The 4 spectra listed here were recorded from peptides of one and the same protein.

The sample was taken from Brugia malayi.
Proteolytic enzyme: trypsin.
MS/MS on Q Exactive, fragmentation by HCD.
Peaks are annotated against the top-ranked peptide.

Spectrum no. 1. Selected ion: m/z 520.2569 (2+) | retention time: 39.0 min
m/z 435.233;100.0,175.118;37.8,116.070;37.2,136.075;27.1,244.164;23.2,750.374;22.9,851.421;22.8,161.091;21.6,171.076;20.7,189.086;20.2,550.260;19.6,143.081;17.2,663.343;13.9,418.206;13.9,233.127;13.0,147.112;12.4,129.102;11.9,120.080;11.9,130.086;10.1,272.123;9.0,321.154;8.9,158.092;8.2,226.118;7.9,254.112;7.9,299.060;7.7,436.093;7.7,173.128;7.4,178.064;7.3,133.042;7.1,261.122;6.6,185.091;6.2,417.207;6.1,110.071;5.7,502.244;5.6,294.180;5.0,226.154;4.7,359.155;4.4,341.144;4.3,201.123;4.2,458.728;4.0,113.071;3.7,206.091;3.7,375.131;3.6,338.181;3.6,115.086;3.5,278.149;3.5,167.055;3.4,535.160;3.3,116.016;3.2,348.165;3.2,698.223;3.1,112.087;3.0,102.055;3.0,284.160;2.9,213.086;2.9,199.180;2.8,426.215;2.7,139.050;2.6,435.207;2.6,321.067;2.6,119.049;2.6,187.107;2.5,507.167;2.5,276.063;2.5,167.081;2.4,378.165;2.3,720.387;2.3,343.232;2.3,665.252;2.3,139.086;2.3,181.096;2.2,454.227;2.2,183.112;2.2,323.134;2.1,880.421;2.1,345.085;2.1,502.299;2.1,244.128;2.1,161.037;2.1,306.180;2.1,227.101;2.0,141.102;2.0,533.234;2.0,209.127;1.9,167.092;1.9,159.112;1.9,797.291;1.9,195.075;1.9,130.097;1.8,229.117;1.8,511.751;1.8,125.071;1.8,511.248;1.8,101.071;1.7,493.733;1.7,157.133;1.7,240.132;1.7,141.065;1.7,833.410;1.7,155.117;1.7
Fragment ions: 175.118 y1, 338.181 y2, 435.233 y3, 550.260 y4, 663.343 y5, 750.374 y6, 851.421 y7, 426.215 y7²⁺, 189.086 b2, 158.092 y1-NH3, 321.154 y2-NH3, 418.206 y3-NH3, 533.234 y4-NH3, 833.410 y7-H2O, 417.207 y7-H2O²⁺, 171.076 b2-H2O, 272.123 b3-H2O, 359.155 b4-H2O, 161.091 a2, 511.248 prec-H2O²⁺, 173.128 int. SI-CO, 183.112 int. SI-H2O, 185.091 int. DP-CO, 201.123 int. SI, 213.086 int. DP, 229.117 int. ID, 233.127 int. PY-CO, 261.122 int. PY, 112.087 imm R-NH3, 136.075 imm Y, 511.751 prec-H2O²⁺ isotope
Call: STTSIDPYR
How sure: 99%
Could also be: n/a

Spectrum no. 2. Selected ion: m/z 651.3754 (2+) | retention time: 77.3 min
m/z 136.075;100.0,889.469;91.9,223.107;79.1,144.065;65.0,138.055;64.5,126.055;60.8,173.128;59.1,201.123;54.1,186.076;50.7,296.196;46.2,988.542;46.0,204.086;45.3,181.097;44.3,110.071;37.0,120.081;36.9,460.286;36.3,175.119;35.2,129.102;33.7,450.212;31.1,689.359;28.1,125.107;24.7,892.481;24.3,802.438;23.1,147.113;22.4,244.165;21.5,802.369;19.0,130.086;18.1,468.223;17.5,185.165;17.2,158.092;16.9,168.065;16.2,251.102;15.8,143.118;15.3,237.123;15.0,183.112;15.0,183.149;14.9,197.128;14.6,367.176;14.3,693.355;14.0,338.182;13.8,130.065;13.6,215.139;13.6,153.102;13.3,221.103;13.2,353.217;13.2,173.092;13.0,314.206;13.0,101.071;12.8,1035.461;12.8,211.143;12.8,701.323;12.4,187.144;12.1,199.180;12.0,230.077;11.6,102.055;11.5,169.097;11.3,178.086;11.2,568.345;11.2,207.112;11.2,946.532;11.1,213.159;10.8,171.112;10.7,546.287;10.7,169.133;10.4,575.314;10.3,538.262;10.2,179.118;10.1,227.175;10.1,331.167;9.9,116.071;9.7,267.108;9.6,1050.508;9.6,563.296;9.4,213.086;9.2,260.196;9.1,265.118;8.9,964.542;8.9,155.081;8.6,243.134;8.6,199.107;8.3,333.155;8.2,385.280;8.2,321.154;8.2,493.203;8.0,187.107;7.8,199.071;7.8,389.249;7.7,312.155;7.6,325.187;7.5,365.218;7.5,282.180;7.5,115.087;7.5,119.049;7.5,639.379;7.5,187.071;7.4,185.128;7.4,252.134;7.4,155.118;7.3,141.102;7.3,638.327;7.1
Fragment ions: 175.119 y1, 389.249 y3, 460.286 y4, 575.314 y5, 689.359 y6, 802.438 y7, 889.469 y8, 988.542 y9, 201.123 b2, 314.206 b3, 158.092 y1-NH3, 183.112 b2-H2O, 296.196 b3-H2O, 173.128 a2
Call: LSIVSLNDATIR
How sure: 99%
Could also be: n/a

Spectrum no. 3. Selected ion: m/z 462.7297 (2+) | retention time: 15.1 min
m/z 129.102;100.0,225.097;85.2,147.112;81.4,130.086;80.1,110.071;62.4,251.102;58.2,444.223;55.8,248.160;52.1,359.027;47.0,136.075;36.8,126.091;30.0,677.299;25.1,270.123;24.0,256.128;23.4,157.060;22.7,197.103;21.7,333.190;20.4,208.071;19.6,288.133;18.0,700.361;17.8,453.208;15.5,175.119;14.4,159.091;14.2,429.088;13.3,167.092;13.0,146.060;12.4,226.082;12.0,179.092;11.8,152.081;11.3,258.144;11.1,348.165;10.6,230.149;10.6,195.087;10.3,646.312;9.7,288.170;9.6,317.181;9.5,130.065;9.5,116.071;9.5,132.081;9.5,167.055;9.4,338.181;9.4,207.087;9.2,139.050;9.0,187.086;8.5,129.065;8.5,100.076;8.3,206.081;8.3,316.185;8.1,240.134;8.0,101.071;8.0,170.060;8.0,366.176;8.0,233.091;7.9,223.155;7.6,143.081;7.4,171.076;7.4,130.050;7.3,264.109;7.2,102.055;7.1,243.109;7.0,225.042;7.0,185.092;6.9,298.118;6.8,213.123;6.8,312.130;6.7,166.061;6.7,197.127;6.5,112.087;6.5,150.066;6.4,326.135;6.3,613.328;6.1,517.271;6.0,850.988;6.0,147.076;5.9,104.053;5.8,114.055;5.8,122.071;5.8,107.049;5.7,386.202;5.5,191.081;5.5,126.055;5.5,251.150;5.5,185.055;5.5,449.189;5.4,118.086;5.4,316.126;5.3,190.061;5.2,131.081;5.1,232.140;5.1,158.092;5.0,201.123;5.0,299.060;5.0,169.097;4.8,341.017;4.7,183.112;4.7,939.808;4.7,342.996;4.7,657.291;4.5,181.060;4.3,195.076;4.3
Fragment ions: 147.112 y1, 248.160 y2, 613.328 y5, 700.361 y6, 225.097 b2, 312.130 b3, 449.189 b4, 677.299 b6, 129.102 y1-H2O, 130.086 y1-NH3, 230.149 y2-H2O, 207.087 b2-H2O, 197.103 a2, 338.181 int. SHI, 366.176 int. HID, 453.208 int. SHID, 110.071 imm H
Call: SHSHIDTK
How sure: 98%
Could also be: n/a

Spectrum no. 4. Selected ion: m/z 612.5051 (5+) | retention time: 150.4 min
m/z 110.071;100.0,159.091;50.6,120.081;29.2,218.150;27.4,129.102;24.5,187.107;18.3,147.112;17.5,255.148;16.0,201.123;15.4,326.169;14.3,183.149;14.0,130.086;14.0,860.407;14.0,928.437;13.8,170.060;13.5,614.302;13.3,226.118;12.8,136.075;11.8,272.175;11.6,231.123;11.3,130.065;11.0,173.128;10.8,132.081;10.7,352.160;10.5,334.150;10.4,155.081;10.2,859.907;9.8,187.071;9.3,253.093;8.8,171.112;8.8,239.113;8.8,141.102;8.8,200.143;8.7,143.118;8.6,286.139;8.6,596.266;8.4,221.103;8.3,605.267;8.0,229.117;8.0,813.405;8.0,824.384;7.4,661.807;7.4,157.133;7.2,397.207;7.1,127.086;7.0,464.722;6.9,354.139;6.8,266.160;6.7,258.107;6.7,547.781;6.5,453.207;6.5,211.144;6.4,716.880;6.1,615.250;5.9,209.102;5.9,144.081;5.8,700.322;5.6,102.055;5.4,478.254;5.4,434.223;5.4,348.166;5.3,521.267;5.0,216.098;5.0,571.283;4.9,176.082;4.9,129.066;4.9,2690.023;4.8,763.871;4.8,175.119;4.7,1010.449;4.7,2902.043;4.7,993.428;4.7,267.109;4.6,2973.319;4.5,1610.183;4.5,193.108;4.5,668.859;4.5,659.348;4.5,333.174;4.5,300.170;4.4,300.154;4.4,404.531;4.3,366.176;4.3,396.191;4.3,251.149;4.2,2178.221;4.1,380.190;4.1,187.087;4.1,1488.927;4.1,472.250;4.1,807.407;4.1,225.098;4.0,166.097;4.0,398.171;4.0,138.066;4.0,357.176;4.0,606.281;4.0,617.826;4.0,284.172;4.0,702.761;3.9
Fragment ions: 147.112 y1, 218.150 y2, 333.174 y3, 434.223 y4, 571.283 y5, 700.322 y6, 813.405 y7, 928.437 y8, 464.722 y8²⁺, 521.267 y9²⁺, 614.302 y10²⁺, 763.871 y13²⁺, 352.160 b3, 453.207 b4, 605.267 b10²⁺, 661.807 b11²⁺, 824.384 b14²⁺, 859.907 b15²⁺, 129.102 y1-H2O, 130.086 y1-NH3, 201.123 y2-NH3, 209.102 y4-NH3²⁺, 334.150 b3-H2O, 596.266 b10-H2O²⁺, 187.107 a2, 183.149 int. IP-CO, 187.071 int. DA, 211.144 int. IP, 216.098 int. TN, 221.103 int. HT-H2O, 225.098 int. HD-CO, 229.117 int. DI, 239.113 int. HT, 253.093 int. HD, 266.160 int. KH, 267.109 int. EH, 272.175 int. IW-CO, 300.154 int. LDA, 300.170 int. IW, 326.169 int. DIP, 354.139 int. HTD, 366.176 int. HDI, 380.190 int. IEH, 397.207 int. PLDA, 102.055 imm E, 110.071 imm H, 120.081 imm F, 159.091 imm W, 860.407 b15²⁺ isotope
Call: DVHTNFDKHDIPLDAIWLDIEHTDAK
How sure: 99%
Could also be: n/a

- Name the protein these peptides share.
  BMA-AAGR-4 (bma-aagr-4, A0A0H5S6I5).

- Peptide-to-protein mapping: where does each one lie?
  LSIVSLNDATIR (114-125), STTSIDPYR (268-276), DVHTNFDKHDIPLDAIWLDIEHTDAK (409-434), SHSHIDTK (673-680).

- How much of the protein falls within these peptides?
  55 of 968 residues (6%).